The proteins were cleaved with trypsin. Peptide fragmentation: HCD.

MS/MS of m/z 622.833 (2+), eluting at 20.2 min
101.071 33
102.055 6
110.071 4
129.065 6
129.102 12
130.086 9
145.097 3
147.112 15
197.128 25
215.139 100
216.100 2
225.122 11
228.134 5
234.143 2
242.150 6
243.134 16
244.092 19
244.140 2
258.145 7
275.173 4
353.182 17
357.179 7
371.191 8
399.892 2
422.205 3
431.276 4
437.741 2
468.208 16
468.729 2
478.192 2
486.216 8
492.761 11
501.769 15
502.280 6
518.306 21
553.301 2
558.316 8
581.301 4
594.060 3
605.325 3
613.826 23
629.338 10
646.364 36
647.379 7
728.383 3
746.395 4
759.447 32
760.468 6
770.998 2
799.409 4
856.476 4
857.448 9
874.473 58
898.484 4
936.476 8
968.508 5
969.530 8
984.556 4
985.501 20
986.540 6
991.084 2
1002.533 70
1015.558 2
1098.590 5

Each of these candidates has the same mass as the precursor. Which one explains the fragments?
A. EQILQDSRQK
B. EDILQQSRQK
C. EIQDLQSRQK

Option: C; peptide: EIQDLQSRQK. Matched ions (b and y): 8 for A, 6 for B and 14 for C.

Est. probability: 0.99
Ion assignments: 101.071 [immonium Q], 102.055 [a1], 129.102 [y1-H2O], 130.086 [y1-NH3], 147.112 [y1], 215.139 [a2], 216.100 [int(QS)], 225.122 [b2-H2O], 242.150 [int(IQ)], 243.134 [b2], 244.092 [int(QD)], 244.140 [int(SR)], 258.145 [y2-NH3], 275.173 [y2], 353.182 [b3-H2O], 357.179 [int(IQD)], 371.191 [b3], 431.276 [y3], 437.741 [y7++], 468.208 [b4-H2O], 486.216 [b4], 492.761 [y8-H2O++], 501.769 [y8++], 518.306 [y4], 558.316 [y9++], 581.301 [b5-H2O], 613.826 [precursor-H2O++], 629.338 [y5-NH3], 646.364 [y5], 759.447 [y6], 856.476 [y7-H2O], 857.448 [y7-NH3], 874.473 [y7], 985.501 [y8-NH3], 1002.533 [y8], 1098.590 [y9-NH3]